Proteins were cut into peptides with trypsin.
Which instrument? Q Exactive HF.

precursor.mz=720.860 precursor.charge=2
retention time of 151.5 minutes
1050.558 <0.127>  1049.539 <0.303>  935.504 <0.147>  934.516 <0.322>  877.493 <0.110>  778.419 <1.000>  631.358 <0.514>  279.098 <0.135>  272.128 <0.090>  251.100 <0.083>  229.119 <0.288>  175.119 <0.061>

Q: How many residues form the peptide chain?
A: 13 residues long.

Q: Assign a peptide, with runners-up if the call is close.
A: LDYDGVFGTALNR (secure, 99%)

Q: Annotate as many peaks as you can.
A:
175.119  y1
229.119  b2
279.098  internal-DY
631.358  y6
778.419  y7
877.493  y8
934.516  y9
1049.539  y10

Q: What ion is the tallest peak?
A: You are looking at y7 at m/z 778.419, which corresponds to the last 7 residues (FGTALNR), charge 1+.

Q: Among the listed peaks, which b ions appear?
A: b2.

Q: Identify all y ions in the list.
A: y1, y6, y7, y8, y9 and y10.